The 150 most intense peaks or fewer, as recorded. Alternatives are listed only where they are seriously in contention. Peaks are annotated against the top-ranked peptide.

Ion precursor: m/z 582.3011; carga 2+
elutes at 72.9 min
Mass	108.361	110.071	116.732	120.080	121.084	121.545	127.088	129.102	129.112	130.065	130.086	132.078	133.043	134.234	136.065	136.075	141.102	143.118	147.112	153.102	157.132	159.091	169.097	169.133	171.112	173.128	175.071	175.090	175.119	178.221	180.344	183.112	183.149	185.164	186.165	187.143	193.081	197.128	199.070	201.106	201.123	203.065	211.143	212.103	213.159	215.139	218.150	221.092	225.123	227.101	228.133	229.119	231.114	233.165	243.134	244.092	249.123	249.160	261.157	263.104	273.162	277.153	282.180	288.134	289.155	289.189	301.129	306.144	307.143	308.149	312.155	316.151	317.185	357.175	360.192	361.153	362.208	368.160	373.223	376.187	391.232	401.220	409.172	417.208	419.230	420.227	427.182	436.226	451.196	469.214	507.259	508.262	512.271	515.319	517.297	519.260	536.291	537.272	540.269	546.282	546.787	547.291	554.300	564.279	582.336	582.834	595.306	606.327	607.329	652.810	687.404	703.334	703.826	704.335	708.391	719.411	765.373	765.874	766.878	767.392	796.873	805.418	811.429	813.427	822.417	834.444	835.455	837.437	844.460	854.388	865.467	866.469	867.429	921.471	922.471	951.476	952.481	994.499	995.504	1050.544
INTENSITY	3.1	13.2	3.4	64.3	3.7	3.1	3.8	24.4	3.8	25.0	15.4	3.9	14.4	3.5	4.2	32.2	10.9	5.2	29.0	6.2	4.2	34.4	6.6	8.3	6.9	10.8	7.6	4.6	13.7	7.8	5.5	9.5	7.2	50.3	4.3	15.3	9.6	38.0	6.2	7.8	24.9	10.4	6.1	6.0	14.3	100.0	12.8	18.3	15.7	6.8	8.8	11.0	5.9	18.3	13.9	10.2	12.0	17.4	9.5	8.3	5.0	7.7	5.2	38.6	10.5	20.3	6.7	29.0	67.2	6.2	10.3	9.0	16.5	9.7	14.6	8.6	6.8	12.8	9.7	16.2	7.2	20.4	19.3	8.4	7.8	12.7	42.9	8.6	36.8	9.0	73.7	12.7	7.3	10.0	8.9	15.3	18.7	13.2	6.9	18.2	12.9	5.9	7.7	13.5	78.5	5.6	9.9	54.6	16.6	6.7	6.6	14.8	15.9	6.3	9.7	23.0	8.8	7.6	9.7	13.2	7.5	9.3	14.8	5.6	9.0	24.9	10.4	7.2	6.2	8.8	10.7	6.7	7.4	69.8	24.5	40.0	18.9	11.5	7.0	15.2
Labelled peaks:
147.112  y1 +K
307.143  y2 +C(+57.02)
420.227  y3 +I
507.259  y4 +S
606.327  y5 +V
719.411  y6 +L
834.444  y7 +D
921.471  y8 +S
243.134  b2 +EL
129.102  y1-H2O
130.086  y1-NH3
225.123  b2-H2O
312.155  b3-H2O
427.182  b4-H2O
540.269  b5-H2O
215.139  a2
316.151  int(LSD)
361.153  int(SIC(+57.02))
133.043  Imm-C(cam)
308.149  y2 iso1
508.262  y4 iso1
607.329  y5 iso1
835.455  y7 iso1
922.471  y8 iso1
Match: ELSDLVSIC(+57.02)K - almost certain, 99%
Chemical formula: C49H86N12O18S
Calculated monoisotopic mass: 1162.5904 Da
Mass error: -2.3 ppm
Intensity explained: 32%
Bond coverage: 8 of 9
From protein: Inactive phospholipase C-like protein 1 (PLCL1, Q15111)
Location: 584-593
Organism: Homo sapiens
Observed mass: 1162.588 Da
Stretches of unproven order: E1-L2

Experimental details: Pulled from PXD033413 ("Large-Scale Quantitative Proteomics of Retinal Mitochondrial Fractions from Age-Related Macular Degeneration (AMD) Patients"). The sample derives from Homo sapiens. Experimental condition: material: retinal pigment epithelium, organelle-enriched fraction; clinical group: early AMD (Minnesota Grading System stage 2). The proteins had been digested by trypsin. Data acquired on Orbitrap Fusion Lumos.